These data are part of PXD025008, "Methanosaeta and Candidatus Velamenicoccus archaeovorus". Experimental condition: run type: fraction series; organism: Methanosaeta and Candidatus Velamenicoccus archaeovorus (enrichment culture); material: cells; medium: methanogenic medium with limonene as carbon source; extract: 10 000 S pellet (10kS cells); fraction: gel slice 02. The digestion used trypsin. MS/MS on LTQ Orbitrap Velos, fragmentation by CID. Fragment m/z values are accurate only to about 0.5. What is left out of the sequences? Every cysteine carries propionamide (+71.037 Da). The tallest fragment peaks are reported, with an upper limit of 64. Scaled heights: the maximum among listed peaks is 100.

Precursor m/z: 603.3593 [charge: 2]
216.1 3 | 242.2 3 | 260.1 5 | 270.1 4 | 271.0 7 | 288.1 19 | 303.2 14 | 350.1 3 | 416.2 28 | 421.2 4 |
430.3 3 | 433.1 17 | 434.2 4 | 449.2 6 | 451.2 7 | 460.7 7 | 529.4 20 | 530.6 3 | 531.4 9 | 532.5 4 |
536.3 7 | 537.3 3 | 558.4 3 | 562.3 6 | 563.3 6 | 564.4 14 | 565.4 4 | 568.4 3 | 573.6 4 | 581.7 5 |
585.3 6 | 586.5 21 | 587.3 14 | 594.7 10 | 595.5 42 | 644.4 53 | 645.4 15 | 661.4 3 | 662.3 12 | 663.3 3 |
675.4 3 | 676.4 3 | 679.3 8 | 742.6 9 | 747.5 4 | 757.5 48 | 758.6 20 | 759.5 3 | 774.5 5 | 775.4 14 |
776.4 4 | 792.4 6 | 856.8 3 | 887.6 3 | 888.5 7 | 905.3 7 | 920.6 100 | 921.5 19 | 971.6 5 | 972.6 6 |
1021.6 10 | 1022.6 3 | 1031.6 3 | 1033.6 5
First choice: FSDVLITILGK
Certainty: confident, 98%
Competing matches: none in contention
Modifications: none | Precursor mass error: -2.2 ppm | Bonds covered: 6 of 10
Fragment annotation:
y6 644.4
y7 757.5
y7 iso1 758.6
y6 iso1 645.4
y5 531.4
b5 562.3
b4 449.2
y9 971.6
a4 421.2
y5 iso1 532.5
b3 350.1
b6 675.4
a10 1031.6
y4 430.3